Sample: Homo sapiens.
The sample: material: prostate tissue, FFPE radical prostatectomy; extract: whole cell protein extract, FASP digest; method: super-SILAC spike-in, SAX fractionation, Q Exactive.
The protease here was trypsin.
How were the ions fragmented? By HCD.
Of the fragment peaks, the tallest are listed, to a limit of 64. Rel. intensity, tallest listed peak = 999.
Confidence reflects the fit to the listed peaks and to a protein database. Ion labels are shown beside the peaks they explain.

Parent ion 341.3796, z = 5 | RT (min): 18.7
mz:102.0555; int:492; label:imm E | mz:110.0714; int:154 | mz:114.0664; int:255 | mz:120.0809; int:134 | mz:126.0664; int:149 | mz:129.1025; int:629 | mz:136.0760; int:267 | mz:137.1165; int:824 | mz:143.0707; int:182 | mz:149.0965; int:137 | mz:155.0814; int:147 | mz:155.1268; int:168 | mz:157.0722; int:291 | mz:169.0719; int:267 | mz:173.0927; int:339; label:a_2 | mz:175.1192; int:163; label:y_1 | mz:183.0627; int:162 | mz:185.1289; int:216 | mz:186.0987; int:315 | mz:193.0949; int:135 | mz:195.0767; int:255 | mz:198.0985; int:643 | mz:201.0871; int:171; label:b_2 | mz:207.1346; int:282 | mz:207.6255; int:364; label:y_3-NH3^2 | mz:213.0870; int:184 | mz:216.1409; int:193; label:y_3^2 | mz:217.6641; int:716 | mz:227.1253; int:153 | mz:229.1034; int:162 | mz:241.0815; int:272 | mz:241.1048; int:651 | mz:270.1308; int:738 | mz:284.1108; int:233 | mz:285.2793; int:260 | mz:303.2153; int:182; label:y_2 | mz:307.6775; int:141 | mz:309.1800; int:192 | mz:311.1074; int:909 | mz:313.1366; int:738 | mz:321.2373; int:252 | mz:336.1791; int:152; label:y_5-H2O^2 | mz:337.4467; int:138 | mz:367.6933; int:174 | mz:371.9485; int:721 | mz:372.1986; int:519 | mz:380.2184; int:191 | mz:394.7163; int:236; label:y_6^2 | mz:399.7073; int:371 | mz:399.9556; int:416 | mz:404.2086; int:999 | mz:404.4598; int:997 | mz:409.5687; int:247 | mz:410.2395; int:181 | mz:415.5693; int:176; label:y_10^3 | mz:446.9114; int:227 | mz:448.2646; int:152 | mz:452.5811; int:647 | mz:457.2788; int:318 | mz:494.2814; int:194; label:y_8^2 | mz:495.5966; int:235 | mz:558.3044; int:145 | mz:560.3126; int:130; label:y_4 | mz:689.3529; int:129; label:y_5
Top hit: AEEEEKAKVEEQKR, probable, 90%
Chemical formula: C70H119N21O28 | Monoisotopic mass: 1701.8533 Da | Precursor error: +4.8 ppm | Protein: Caldesmon (CALD1, Q05682) | Neutral mass: 1701.862 Da | Stretches of unproven order: A1-E2, E5-K6, A7-K8